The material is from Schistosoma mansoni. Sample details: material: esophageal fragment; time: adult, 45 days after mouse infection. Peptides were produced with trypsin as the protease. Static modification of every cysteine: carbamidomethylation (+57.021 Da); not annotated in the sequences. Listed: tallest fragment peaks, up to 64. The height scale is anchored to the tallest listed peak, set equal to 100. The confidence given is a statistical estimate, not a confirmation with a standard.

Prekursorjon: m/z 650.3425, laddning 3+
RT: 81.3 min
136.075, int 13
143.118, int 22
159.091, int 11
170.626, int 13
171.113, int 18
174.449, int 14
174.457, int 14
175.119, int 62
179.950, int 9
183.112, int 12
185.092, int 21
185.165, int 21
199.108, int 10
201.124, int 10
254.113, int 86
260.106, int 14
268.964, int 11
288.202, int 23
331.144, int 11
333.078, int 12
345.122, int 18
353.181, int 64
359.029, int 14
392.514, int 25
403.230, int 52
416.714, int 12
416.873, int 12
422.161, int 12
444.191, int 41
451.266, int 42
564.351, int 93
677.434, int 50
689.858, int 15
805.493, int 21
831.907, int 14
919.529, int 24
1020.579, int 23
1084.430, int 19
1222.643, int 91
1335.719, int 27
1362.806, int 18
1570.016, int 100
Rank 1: [+42.0106]-AACVAVISDTNQLLYLR (0.99)
Molecular formula: C85H141N23O27S
Matched intensity: 53%
Bonds covered: 13 of 16
Species: Schistosoma mansoni
Peak labels:
imm(Y): 136.08
internal VA-CO: 143.12
internal VA: 171.11
y1: 175.12
internal IS-H2O: 183.11
b2: 185.09
internal IS: 201.12
internal CV: 260.11
y2: 288.20
internal ACV: 331.14
b3: 345.12
b4: 444.19
y3: 451.27
y4: 564.35
y5: 677.43
y6: 805.49
y7: 919.53
y8: 1020.58
y10: 1222.64
y11: 1335.72